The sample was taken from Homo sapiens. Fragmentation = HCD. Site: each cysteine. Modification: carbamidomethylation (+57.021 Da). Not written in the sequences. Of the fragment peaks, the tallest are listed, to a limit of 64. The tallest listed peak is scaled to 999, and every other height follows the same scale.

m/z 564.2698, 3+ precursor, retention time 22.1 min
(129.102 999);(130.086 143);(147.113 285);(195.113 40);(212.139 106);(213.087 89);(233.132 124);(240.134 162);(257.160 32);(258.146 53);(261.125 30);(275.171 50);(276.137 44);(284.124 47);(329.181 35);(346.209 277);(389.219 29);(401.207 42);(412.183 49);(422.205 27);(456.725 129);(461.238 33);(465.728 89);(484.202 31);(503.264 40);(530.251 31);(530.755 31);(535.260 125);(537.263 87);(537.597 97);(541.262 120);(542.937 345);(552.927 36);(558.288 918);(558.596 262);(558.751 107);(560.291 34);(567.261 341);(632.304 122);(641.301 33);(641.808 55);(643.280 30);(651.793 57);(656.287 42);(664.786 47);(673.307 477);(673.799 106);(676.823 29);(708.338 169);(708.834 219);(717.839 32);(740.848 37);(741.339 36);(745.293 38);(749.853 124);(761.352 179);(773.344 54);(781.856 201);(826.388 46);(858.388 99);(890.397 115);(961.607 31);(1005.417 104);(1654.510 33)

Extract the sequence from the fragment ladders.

The 3+ precursor at m/z 564.2698 corresponds to a neutral mass of 1689.788 Da.

y ladder, read from the C-terminal end, beginning with water plus a proton (19.018):
y1 147.113: +128.095 = K
y2 275.171: +128.058 = Q
y3 346.209: +71.038 = A
y4 461.238: +115.029 = D
y5 558.288: +97.050 = P
y6 673.307: +115.019 = D
Final y -> MH+: 1017.49 = a gap, left open

b-ion ladder, read starting at the N-terminus, from a single proton (1.007):
b2 276.137: +275.130 = a gap (could be F + Q, or K + M(+15.99), in either order)
b3 389.219: +113.082 = L/I
b(n) 503.264: +114.045 = maybe N, or G + G
b(n) 632.304: +129.040 = E
b(n) 761.352: +129.048 = E
b(n) 890.397: +129.045 = E

Given the precursor mass, the b ion at 890.397 and the y ion at 673.307 break bonds that are 128.10 apart: K

Partial sequence: <gap 275.130>L<gap 114.045>EEEKDPDAQK. L = Leu or Ile.

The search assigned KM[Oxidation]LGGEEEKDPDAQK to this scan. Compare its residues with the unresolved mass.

The gap of 275.130 is KM[Oxidation], calculated 275.130.
The gap of 114.045 is GG, calculated 114.043.
The whole peptide comes to 1689.788 Da, against 1689.788 measured.

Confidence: firm
Assigned peaks:
m/z 129.102: y1-18
m/z 130.086: y1-17
m/z 147.113: y1
m/z 195.113: b3(2+)
m/z 212.139: b2-64
m/z 213.087: int. DP
m/z 233.132: int. M[Oxidation]L-28
m/z 257.160: y2-18
m/z 258.146: y2-17
m/z 261.125: int. M[Oxidation]L
m/z 275.171: y2
m/z 276.137: b2
m/z 284.124: int. PDA
m/z 329.181: y3-17
m/z 346.209: y3
m/z 389.219: b3
m/z 401.207: y7(2+)
m/z 412.183: int. PDAQ
m/z 456.725: y8-18(2+)
m/z 461.238: y4
m/z 465.728: y8(2+)
m/z 503.264: b5
m/z 530.251: y9(2+)
m/z 530.755: y9(2+) iso1
m/z 541.262: y5-17
m/z 542.937: prec-64(3+)
m/z 558.288: y5
m/z 558.596: prec-17(3+)
m/z 558.751: b10-17(2+)
m/z 567.261: b10(2+)
m/z 632.304: b6
m/z 643.280: y12-17(2+)
m/z 651.793: y12(2+)
m/z 656.287: y6-17
m/z 664.786: b12-17(2+)
m/z 673.307: y6
m/z 708.338: y13(2+)
m/z 708.834: y13(2+) iso1
m/z 749.853: y14-64(2+)
m/z 761.352: b7
m/z 773.344: y14-17(2+)
m/z 781.856: y14(2+)
m/z 826.388: b8-64
m/z 890.397: b8